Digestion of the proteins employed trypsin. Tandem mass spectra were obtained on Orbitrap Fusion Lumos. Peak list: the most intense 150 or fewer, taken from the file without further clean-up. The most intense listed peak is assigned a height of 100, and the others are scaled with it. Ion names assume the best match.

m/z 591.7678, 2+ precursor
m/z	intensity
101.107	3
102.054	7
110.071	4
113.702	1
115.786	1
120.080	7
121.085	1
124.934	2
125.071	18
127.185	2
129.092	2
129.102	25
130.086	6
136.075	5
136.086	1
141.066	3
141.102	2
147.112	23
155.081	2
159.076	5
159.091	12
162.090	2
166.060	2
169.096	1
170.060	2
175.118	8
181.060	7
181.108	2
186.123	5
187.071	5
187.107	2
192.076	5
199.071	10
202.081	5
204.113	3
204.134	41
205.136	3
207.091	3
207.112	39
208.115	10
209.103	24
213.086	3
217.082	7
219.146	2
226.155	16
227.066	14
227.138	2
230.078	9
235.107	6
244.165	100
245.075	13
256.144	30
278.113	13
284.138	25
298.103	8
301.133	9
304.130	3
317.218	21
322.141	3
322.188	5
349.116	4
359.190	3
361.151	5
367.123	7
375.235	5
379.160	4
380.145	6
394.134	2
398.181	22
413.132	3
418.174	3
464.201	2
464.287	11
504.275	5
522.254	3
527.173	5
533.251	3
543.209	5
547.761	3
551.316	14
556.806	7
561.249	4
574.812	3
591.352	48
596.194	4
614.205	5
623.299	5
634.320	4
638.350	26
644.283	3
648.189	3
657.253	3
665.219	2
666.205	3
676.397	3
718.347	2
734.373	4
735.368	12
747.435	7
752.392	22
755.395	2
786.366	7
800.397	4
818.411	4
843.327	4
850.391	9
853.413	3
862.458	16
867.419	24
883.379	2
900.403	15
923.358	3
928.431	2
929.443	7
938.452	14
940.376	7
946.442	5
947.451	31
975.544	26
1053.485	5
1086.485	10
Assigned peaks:
101.107,imm K
102.054,a1
120.080,imm F
121.085,imm F+i
129.102,y1-H2O
130.086,y1-NH3
147.112,y1
186.123,y2-H2O
187.107,y2-NH3
204.134,y2
205.136,y2+i
217.082,a2
227.066,b2-H2O
245.075,b2
298.103,b3-H2O
304.130,SSF-H2O internal
317.218,y3
322.141,SSF internal
413.132,b4-H2O
464.287,y4
527.173,b5-H2O
551.316,y5
614.205,b6-H2O
638.350,y6
734.373,y7-H2O
735.368,y7-NH3
752.392,y7
850.391,y8-NH3
867.419,y8
938.452,y9
1053.485,y10
Possible peptides:
1) EDADNSSFLGK [0.99]
Calculated mass: 1181.5200 Da
Explained intensity: 32%
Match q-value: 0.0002
Stretches of unproven order: none